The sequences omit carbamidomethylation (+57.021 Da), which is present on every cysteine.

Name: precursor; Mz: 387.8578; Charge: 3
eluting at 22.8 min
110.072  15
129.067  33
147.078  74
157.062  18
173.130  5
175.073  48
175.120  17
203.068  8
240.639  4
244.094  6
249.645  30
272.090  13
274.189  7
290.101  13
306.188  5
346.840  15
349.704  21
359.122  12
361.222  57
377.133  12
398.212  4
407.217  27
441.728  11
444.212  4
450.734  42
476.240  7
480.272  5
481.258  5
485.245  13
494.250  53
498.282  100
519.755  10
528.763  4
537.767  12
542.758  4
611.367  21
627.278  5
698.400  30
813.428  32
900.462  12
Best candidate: SSSSDSIHSVR
Probability: 99%
Modifications: none; Molecular formula: C45H76N16O20; Calculated monoisotopic mass: 1160.5422 Da; Error: +8.1 ppm; Protein: Protein phosphatase Slingshot homolog 1 (SSH1, Q8WYL5); Protein positions: 935-945; Species: Homo sapiens
What each peak is:
110.072  15 "imm. H"
129.067  33 "unassigned"
147.078  74 "a2"
157.062  18 "b2-H2O"
173.130  5 "unassigned"
175.073  48 "b2"
175.120  17 "y1"
203.068  8 "int(SD)"
240.639  4 "y4-H2O++"
244.094  6 "b3-H2O"
249.645  30 "y4++"
272.090  13 "int(SSD-H2O)"
274.189  7 "y2"
290.101  13 "int(SSD)"
306.188  5 "y5++"
346.840  15 "unassigned"
349.704  21 "y6++"
359.122  12 "unassigned"
361.222  57 "y3"
377.133  12 "int(SSSD)"
398.212  4 "y7-H2O++"
407.217  27 "y7++"
441.728  11 "y8-H2O++"
444.212  4 "unassigned"
450.734  42 "y8++"
476.240  7 "unassigned"
480.272  5 "y4-H2O"
481.258  5 "y4-NH3"
485.245  13 "y9-H2O++"
494.250  53 "y9++"
498.282  100 "y4"
519.755  10 "unassigned"
528.763  4 "y10-H2O++"
537.767  12 "y10++"
542.758  4 "unassigned"
611.367  21 "y5"
627.278  5 "unassigned"
698.400  30 "y6"
813.428  32 "y7"
900.462  12 "y8"

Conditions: This sample is of Homo sapiens origin. The digestion used trypsin. Tandem mass spectra were obtained by HCD.